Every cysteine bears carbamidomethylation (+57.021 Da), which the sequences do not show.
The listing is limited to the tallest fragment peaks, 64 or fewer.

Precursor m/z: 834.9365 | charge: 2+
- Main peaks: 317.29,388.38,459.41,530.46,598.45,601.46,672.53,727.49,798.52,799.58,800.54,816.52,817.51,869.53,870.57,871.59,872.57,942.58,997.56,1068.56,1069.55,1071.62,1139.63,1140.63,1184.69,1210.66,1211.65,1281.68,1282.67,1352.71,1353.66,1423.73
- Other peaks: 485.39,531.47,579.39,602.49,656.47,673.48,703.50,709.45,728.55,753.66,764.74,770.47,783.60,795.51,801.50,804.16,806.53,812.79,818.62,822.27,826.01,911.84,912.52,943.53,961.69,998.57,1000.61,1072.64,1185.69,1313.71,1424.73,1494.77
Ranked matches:
1. AAAAAELEAAQAAAAAAAR, 99%
PTMs: none
Elemental formula: C69H117N23O25
Calculated monoisotopic mass: 1667.8591 Da
Precursor error: -0.4 ppm
Intensity explained: 87%
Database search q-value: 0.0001
Taxon: Chlamydomonas reinhardtii
Measured neutral mass: 1667.858 Da
Marked peaks: y3 (317.29), y4 (388.38), y5 (459.41), b6 (485.39), y6 (530.46), y6 iso1 (531.47), b7 (598.45), y7 (601.46), y7 iso1 (602.49), y8 (672.53), y8 iso1 (673.48), b8-H2O (709.45), b8 (727.49), b8 iso1 (728.55), a9 (770.47), y9-NH3 (783.60), b9 (798.52), b9 iso1 (799.58), y9 (800.54), y9 iso1 (801.50), precursor-H2O++ (826.01), b10 (869.53), b10 iso1 (870.57), y10 (871.59), y10 iso1 (872.57), y11 (942.58), y11 iso1 (943.53), b11 (997.56), b11 iso1 (998.57), b12 (1068.56), b12 iso1 (1069.55), y12 (1071.62), y12 iso1 (1072.64), b13 (1139.63), b13 iso1 (1140.63), y13 (1184.69), y13 iso1 (1185.69), b14 (1210.66), b14 iso1 (1211.65), b15 (1281.68), b15 iso1 (1282.67), y14 (1313.71), b16 (1352.71), b16 iso1 (1353.66), b17 (1423.73), b17 iso1 (1424.73), b18 (1494.77)

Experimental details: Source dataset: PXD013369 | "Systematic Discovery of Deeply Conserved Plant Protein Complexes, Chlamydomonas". Organism: Chlamydomonas reinhardtii. Sample conditions: run type: fraction series; material: whole cells; fraction: 50. Digested with trypsin. The fragmentation method was CID. Expect fragment mass errors of up to 0.5 m/z.